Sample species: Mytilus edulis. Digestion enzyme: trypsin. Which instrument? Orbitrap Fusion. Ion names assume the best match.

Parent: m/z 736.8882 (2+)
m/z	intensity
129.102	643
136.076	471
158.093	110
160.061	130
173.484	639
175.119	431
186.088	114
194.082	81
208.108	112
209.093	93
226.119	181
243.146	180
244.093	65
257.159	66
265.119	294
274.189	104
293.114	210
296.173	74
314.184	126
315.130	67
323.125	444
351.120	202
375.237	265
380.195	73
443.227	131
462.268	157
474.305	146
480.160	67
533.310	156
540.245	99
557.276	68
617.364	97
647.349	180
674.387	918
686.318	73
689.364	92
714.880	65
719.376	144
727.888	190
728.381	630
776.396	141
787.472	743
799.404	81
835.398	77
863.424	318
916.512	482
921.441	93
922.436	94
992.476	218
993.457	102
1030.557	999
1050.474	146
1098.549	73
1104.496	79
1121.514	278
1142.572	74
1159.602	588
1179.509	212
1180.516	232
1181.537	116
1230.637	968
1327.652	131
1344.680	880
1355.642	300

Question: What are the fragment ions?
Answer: 175.12 (y1+) | 274.19 (y2+) | 375.24 (y3+) | 474.31 (y4+) | 617.36 (y5+) | 674.39 (y6+) | 787.47 (y7+) | 916.51 (y8+) | 1030.56 (y9+) | 1159.60 (y10+) | 1230.64 (y11+) | 1344.68 (y12+) | 243.15 (b2+) | 314.18 (b3+) | 443.23 (b4+) | 557.28 (b5+) | 686.32 (b6+) | 799.40 (b7+) | 1098.55 (b10+) | 158.09 (y1-NH3+) | 257.16 (y2-NH3+) | 1142.57 (y10-NH3+) | 1327.65 (y12-NH3+) | 226.12 (b2-NH3+) | 296.17 (b3-H2O+) | 540.25 (b5-NH3+) | 727.89 (precursor-H2O++) | 728.38 (precursor-NH3++) | 186.09 (NA internal) | 244.09 (EN internal) | 315.13 (NAE internal)

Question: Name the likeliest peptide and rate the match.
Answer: KNAENELGE(me)VTVR - 0.90

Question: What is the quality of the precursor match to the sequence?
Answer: m/z calculated: 736.8888. Resulting error: -0.8 ppm.